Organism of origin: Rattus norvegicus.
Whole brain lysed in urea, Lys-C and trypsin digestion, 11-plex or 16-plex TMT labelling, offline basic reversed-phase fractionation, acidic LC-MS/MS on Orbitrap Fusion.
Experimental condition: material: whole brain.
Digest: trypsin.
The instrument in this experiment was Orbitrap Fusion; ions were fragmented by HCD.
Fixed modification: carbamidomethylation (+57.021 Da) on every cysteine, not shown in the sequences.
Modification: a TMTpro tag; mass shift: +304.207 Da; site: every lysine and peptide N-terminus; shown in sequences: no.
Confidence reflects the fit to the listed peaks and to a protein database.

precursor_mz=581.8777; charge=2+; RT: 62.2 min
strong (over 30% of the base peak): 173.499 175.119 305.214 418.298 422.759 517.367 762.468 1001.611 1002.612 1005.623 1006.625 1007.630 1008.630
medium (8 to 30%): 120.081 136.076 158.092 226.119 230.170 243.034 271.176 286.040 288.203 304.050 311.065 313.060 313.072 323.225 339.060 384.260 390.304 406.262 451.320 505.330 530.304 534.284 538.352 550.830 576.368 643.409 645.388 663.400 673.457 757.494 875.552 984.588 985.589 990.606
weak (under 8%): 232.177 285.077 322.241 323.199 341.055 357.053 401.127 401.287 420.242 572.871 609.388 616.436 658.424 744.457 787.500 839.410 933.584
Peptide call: TVASVLLR (99%)
Molecular formula: C46[13C]7H96N12[15N]2O14
Precursor error: +0.2 ppm
Explained intensity: 24%
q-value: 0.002
Neutral mass: 1161.741 Da
Order not shown by the fragments: none
Peak annotations: 158.092 y1-NH3; 175.119 y1; 271.176 y2-NH3; 288.203 y2; 305.214 tag ion; 384.260 y3-NH3; 401.287 y3; 406.262 b1; 505.330 b2; 572.871 precursor-H2O^2+; 576.368 b3; 645.388 b4-H2O; 658.424 y6; 663.400 b4; 744.457 b5-H2O; 757.494 y7; 762.468 b5; 875.552 b6